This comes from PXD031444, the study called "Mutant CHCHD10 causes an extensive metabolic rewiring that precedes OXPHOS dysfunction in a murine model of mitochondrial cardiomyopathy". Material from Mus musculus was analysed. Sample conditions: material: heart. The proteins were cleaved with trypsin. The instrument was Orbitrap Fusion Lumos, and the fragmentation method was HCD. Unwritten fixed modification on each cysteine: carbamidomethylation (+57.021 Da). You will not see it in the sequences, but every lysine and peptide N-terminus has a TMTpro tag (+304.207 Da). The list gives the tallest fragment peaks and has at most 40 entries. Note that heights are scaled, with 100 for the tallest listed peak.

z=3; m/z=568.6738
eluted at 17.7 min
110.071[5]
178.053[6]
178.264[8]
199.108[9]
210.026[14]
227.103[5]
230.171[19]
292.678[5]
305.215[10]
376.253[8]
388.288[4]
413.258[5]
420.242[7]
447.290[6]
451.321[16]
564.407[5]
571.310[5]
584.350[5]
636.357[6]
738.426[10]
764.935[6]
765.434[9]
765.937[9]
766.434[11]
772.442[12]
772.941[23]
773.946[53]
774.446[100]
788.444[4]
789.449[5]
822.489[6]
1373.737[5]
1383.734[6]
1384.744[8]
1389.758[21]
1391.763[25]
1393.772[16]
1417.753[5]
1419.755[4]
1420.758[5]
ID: AAHAAREELK
Confidence: probable, 90%
Formula: C62[13C]14H128N18[15N]4O21
Monoisotopic mass: 1702.9975 Da
Intensity explained: 13%
From protein: Lamin-B2 (Lmnb2, P21619)
Location: 277-286
Order not shown by the fragments: A4-R6
Explained peaks: 451.321 = y1 | 305.215 = cleaved tag | 376.253 = b1 | 447.290 = b2 | 822.489 = y4 | 564.407 = y2 | 110.071 = immonium H | 292.678 = b3(2+) | 584.350 = b3